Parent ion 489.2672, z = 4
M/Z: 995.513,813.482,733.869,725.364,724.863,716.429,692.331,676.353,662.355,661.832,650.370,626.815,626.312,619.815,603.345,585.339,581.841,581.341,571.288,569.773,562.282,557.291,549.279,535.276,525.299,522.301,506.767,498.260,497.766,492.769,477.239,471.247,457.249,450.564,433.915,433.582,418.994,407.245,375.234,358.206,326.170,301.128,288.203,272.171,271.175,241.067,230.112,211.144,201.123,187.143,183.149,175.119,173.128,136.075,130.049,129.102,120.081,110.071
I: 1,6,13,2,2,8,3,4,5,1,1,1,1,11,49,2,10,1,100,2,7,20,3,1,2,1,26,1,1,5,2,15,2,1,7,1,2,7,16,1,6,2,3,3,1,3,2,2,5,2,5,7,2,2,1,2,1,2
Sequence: TLRNGRGGEAEPLDLSLR (secure, 99%)
Modifications: none; Molecular formula: C81H140N28O28; Calculated monoisotopic mass: 1953.0392 Da; Bonds covered: 9 of 17; Protein's organism: Homo sapiens; Order not shown by the fragments: T1-E9
Assigned peaks: 173.13 -> int(LS-CO), 175.12 -> y1+, 183.15 -> int(PL-CO), 187.14 -> a2+, 201.12 -> int(LS), 211.14 -> int(PL), 271.18 -> y2-NH3+, 288.20 -> y2+, 326.17 -> int(PLD), 358.21 -> y3-NH3+, 375.23 -> y3+, 407.25 -> y7++, 471.25 -> b9++, 497.77 -> b10-H2O++, 506.77 -> b10++, 562.28 -> b11-H2O++, 571.29 -> b11++, 585.34 -> y5-H2O+, 603.35 -> y5+, 619.82 -> b12++, 676.35 -> b13++, 716.43 -> y6+, 724.86 -> b14-H2O++, 725.36 -> b14-H2O++ 13C, 733.87 -> b14++, 813.48 -> y7+

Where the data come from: The sample under study is from Homo sapiens. The proteins underwent trypsin digestion. The experiment used HCD for fragmentation.